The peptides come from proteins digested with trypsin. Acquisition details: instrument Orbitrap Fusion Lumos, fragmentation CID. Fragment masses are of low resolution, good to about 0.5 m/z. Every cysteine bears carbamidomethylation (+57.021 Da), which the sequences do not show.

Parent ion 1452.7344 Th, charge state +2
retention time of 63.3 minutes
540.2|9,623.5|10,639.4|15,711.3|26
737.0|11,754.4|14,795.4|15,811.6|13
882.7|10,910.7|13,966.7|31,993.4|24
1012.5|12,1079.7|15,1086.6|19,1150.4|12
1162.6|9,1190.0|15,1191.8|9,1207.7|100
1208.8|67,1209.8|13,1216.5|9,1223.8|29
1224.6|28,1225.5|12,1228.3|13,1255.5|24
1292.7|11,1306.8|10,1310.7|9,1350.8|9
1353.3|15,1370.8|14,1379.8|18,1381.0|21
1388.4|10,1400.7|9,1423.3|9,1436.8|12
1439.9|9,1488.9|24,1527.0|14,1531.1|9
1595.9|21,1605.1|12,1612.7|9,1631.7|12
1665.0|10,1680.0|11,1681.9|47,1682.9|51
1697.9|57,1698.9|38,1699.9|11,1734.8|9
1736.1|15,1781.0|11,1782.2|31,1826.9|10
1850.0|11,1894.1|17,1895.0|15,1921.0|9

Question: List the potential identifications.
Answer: MGTLHVDKELVSSQGDGAIAALFGSASSR
Match probability: 0.99

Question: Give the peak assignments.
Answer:
540.2 → b5
639.4 → b6
711.3 → y7
754.4 → b7
882.7 → b8
966.7 → y10
1079.7 → y11
1207.7 → y13
1208.8 → y13 iso1
1223.8 → b11
1224.6 → b11 iso1
1292.7 → b12-H2O
1310.7 → b12
1379.8 → y15 or b13-H2O
1681.9 → y18
1682.9 → y18 iso1
1697.9 → b16
1698.9 → b16 iso1
1781.0 → y19
1894.1 → y20
1895.0 → y20 iso1
1921.0 → b19-H2O

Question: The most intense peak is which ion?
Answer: m/z: 1207.7 | Ion: y13 | Description: the last 13 residues (GAIAALFGSASSR), charge 1+

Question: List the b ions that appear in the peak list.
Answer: b5, b6, b7, b8, b11, b12 and b16.